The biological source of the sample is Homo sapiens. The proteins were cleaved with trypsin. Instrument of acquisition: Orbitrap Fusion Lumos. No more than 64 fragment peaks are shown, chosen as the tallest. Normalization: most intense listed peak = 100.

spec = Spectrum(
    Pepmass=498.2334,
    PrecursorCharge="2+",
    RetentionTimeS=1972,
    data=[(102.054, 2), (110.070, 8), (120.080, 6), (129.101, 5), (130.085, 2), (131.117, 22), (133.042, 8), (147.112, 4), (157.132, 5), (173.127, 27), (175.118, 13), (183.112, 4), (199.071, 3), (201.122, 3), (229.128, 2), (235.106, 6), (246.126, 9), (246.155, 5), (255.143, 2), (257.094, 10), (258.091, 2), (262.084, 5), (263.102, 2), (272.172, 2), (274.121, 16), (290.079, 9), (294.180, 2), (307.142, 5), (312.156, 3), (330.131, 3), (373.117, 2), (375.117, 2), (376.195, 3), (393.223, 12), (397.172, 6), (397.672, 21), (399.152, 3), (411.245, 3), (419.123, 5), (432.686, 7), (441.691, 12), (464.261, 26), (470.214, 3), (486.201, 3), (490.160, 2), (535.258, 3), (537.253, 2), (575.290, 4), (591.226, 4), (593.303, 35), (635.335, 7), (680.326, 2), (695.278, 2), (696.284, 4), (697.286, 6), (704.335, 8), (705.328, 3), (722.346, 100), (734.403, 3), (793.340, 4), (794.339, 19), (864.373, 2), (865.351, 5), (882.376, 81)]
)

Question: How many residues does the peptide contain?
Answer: Residue count: 8.

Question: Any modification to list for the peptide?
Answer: Yes, this peptide carries carbamidomethylation on C2.

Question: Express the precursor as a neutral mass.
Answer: 994.452 Da. Working: subtract the proton mass 1.00728 from the m/z, then multiply by 2.

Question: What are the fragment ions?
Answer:
175.118	y1 +R
246.155	y2 +A
393.223	y3 +F
464.261	y4 +A
593.303	y5 +E
722.346	y6 +E
882.376	y7 +C[+57.0215]
441.691	y7^2
274.121	b2 +IC[+57.0215]
229.128	y2-17
376.195	y3-17
575.290	y5-18
704.335	y6-18
864.373	y7-18
865.351	y7-17
432.686	y7-18^2
246.126	a2
262.084	int(C[+57.0215]E-28)
290.079	int(C[+57.0215]E)
330.131	int(EEA)
419.123	int(C[+57.0215]EE)
490.160	int(C[+57.0215]EEA)
102.054	immonium E
120.080	immonium F
133.042	immonium C(cam)

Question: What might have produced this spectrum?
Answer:
1. IC[+57.0215]EEAFAR: 99%

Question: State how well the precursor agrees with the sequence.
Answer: Theoretical m/z = 498.2344, thus error = -2.0 ppm.

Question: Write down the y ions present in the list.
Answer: y1, y2, y3, y4, y5, y6 and y7.